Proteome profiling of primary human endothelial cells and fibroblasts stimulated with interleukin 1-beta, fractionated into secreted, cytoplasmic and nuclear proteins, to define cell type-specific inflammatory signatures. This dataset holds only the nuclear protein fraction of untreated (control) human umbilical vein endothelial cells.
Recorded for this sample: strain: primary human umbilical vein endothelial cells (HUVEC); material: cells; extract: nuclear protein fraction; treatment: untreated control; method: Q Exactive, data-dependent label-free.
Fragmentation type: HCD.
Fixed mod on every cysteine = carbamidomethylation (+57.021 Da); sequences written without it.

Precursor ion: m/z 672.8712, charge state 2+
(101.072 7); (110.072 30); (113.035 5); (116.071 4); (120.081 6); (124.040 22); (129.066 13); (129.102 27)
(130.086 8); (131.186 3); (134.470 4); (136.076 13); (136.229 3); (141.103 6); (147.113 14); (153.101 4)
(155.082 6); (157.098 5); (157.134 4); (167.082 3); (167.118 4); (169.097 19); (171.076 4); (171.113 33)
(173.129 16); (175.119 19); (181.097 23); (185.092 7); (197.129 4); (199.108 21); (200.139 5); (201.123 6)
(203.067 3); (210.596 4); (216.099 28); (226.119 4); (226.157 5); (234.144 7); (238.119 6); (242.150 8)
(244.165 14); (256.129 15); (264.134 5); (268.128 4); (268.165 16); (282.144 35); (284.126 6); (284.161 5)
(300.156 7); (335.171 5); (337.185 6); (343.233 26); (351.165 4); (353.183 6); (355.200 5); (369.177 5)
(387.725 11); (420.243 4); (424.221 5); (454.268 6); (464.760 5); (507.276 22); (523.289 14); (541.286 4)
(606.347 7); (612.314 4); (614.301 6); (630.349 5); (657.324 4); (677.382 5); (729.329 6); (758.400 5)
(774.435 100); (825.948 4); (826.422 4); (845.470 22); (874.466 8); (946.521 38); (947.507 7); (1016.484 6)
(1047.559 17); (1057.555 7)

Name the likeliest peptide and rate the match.
LSPTTAPAVSSVSK (prob. 99%)

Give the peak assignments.
147.113 = y1, 234.144 = y2, 420.243 = y4, 507.276 = y5, 606.347 = y6, 677.382 = y7, 774.435 = y8, 387.725 = y8²⁺, 845.470 = y9, 946.521 = y10, 1047.559 = y11, 201.123 = b2, 129.102 = y1-H2O, 130.086 = y1-NH3, 464.760 = y10-H2O²⁺, 173.129 = a2, 268.165 = PAV internal, 282.144 = PTT-H2O internal, 300.156 = PTT internal